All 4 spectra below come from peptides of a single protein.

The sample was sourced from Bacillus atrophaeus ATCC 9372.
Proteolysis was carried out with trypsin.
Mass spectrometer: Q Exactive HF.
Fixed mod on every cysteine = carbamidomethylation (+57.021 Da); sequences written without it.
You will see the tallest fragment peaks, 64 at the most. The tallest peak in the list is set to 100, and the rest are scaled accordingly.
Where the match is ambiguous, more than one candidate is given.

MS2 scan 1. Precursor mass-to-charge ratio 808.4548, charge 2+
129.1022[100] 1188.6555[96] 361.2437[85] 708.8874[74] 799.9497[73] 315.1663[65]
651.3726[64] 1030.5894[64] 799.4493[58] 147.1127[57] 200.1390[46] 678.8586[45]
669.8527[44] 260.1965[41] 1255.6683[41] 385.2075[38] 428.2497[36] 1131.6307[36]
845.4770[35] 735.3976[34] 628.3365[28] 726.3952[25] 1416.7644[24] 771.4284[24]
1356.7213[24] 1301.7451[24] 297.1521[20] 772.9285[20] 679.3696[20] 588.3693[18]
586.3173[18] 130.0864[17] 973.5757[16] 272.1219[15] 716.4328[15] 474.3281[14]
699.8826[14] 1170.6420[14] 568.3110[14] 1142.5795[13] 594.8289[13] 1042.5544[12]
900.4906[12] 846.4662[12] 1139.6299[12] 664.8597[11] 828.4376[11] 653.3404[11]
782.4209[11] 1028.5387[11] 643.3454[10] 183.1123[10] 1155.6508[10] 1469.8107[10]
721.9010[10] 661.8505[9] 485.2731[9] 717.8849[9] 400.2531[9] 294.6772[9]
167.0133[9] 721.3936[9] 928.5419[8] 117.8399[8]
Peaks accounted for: 147.1127 (y1), 260.1965 (y2), 361.2437 (y3), 474.3281 (y4), 588.3693 (y5), 716.4328 (y6), 845.4770 (y7), 973.5757 (y8), 1030.5894 (y9), 1131.6307 (y10), 1188.6555 (y11), 594.8289 (y11++), 1301.7451 (y12), 651.3726 (y12++), 1416.7644 (y13), 708.8874 (y13++), 772.9285 (y14++), 200.1390 (b2), 315.1663 (b3), 428.2497 (b4), 485.2731 (b5), 586.3173 (b6), 643.3454 (b7), 771.4284 (b8), 900.4906 (b9), 1028.5387 (b10), 1142.5795 (b11), 1255.6683 (b12), 628.3365 (b12++), 1356.7213 (b13), 678.8586 (b13++), 1469.8107 (b14), 735.3976 (b14++), 129.1022 (y1-H2O), 130.0864 (y1-NH3), 828.4376 (y7-NH3), 1170.6420 (y11-H2O), 699.8826 (y13-H2O++), 183.1123 (b2-NH3), 297.1521 (b3-H2O), 568.3110 (b6-H2O), 669.8527 (b13-H2O++), 726.3952 (b14-H2O++), 400.2531 (a4), 799.4493 (precursor-H2O++), 799.9497 (precursor-NH3++)
Peptide call: AKDLGTGKEQNITIK (prob. 0.99)

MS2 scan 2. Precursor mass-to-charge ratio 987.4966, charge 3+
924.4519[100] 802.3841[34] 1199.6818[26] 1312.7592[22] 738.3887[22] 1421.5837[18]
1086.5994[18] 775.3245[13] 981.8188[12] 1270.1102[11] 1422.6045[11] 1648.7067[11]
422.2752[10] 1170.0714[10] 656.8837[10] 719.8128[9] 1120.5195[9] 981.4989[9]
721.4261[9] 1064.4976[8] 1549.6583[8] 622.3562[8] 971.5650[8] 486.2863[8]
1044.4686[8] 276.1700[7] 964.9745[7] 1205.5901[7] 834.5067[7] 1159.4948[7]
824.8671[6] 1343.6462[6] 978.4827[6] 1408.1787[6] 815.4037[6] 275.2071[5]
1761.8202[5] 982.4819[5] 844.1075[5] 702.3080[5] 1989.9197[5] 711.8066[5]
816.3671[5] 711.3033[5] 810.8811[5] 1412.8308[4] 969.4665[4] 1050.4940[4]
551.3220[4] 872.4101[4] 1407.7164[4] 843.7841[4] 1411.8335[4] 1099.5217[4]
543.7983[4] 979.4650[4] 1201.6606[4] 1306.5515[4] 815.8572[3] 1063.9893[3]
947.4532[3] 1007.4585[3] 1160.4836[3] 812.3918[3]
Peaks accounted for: 275.2071 (y2), 422.2752 (y3), 551.3220 (y4), 622.3562 (y5), 721.4261 (y6), 834.5067 (y7), 971.5650 (y8), 486.2863 (y8++), 1086.5994 (y9), 543.7983 (y9++), 1199.6818 (y10), 1312.7592 (y11), 656.8837 (y11++), 1411.8335 (y12), 702.3080 (b7), 815.4037 (b8), 872.4101 (b9), 1044.4686 (b11), 1159.4948 (b12), 1306.5515 (b13), 1421.5837 (b14), 711.3033 (b14++), 1549.6583 (b15), 775.3245 (b15++), 1648.7067 (b16), 824.8671 (b16++), 1761.8202 (b17), 1989.9197 (b19), 1063.9893 (b20++), 1120.5195 (b21++), 1170.0714 (b22++), 1205.5901 (b23++), 1270.1102 (b24++), 1343.6462 (b25++), 1407.7164 (b26++), 815.8572 (b16-H2O++), 981.4989 (precursor-H2O+++), 981.8188 (precursor-NH3+++), 276.1700 (FK internal), 711.8066 (b14++ 13C), 1064.4976 (b20++ 13C), 1412.8308 (y12 13C)
Peptide call: STAGDNRLGGDDFDQVIIDHLVAEFKK (prob. 0.99)

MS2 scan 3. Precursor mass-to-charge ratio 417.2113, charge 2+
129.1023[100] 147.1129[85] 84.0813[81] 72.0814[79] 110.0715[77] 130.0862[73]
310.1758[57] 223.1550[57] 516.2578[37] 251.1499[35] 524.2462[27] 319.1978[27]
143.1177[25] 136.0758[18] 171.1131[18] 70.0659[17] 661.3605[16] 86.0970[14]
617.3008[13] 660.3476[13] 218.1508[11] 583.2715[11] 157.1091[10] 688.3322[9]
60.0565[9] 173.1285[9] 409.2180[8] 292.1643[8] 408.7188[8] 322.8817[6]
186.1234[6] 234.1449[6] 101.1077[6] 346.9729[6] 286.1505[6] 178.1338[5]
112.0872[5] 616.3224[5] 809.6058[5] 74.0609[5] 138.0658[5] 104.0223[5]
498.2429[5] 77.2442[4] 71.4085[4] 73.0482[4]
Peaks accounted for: 147.1129 (y1), 310.1758 (y2), 583.2715 (y5), 251.1499 (b2), 409.2180 (b4), 524.2462 (b5), 129.1023 (y1-H2O), 130.0862 (y1-NH3), 292.1643 (y2-H2O), 223.1550 (a2), 143.1177 (IG-CO internal), 171.1131 (IG internal), 74.0609 (T immonium), 84.0813 (K-NH3 immonium), 86.0970 (L/I immonium), 101.1077 (K immonium), 110.0715 (H immonium), 136.0758 (Y immonium)
Peptide call: HIGTDYK (prob. 0.98)

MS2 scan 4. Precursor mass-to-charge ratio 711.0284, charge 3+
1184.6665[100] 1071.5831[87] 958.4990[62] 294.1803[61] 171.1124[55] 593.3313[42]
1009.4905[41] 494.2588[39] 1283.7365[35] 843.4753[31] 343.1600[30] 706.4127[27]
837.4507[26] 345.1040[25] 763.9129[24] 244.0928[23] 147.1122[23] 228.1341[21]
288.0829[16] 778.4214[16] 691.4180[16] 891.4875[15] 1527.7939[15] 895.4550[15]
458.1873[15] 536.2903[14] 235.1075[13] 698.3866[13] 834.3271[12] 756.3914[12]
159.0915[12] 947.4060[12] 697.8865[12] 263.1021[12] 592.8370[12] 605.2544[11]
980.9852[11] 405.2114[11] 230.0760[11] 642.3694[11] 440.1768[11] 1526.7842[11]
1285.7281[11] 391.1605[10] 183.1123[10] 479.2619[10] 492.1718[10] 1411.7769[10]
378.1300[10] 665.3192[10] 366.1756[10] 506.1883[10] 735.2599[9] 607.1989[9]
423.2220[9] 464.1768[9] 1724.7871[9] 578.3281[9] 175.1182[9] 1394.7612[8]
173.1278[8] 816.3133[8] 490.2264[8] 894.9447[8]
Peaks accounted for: 147.1122 (y1), 294.1803 (y2), 423.2220 (y3), 494.2588 (y4), 593.3313 (y5), 706.4127 (y6), 843.4753 (y7), 958.4990 (y8), 1071.5831 (y9), 536.2903 (y9++), 1184.6665 (y10), 592.8370 (y10++), 1283.7365 (y11), 642.3694 (y11++), 1411.7769 (y12), 763.9129 (y13++), 837.4507 (y14++), 980.9852 (y17++), 1009.4905 (y18++), 171.1124 (b2), 228.1341 (b3), 343.1600 (b4), 458.1873 (b5), 605.2544 (b6), 947.4060 (b9), 405.2114 (y3-H2O), 1394.7612 (y12-NH3), 697.8865 (y12-NH3++), 440.1768 (b5-H2O), 230.0760 (GGD internal), 235.1075 (DF-CO internal), 244.0928 (DQ internal), 263.1021 (DF internal), 288.0829 (GDD internal), 345.1040 (GGDD internal), 366.1756 (IDH internal), 378.1300 (DDF internal), 391.1605 (FDQ internal), 479.2619 (IIDH internal), 490.2264 (FDQV internal), 506.1883 (DFDQ internal), 698.3866 (y12-NH3++ 13C)
Peptide call: LGGDDFDQVIIDHLVAEFK (prob. 0.99)

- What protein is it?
  Chaperone protein DnaK (dnaK, A0ABN3ZBE7).

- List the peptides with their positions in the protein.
  HIGTDYK (70-76), STAGDNRLGGDDFDQVIIDHLVAEFKK (190-216), LGGDDFDQVIIDHLVAEFK (197-215), AKDLGTGKEQNITIK (458-472).

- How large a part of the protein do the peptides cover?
  Sequence coverage is 8% (49 of 613 residues).